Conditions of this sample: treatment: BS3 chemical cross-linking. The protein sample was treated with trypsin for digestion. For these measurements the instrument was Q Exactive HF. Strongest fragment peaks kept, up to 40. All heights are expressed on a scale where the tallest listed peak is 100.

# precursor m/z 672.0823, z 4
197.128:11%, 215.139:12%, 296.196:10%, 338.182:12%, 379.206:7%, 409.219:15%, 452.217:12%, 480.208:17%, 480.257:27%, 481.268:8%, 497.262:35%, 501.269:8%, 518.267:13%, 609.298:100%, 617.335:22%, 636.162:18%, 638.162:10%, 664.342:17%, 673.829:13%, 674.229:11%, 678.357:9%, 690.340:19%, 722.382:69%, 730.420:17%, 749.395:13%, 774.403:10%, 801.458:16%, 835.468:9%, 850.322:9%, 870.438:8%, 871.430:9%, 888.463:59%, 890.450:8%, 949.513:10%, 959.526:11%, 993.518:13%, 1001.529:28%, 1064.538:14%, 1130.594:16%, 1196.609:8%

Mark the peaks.
197.128 is b2+; 296.196 is b3+; 338.182 is y2+; 409.219 is y3+; 480.257 is y4+; 609.298 is y5+; 722.382 is y6+; 774.403 is b7+; 835.468 is y7+; 870.438 is b8-H2O+; 949.513 is y8+; 1001.529 is b9+; 1064.538 is y9+

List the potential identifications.
PVVFTTENILSSSDMDNLIEAAYR
Match probability: 99%

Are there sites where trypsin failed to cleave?
Count: 0.

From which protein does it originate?
Phycobilisome rod-core linker polypeptide CpcG (cpcG, P73093), residues 28 to 51.

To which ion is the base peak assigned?
The annotation at m/z 609.298 is y5+, which stands for the last 5 residues (EAAYR), charge 1+.

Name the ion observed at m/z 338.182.
m/z 338.182 is labelled y2+, which refers to the last 2 residues (YR), charge 1+.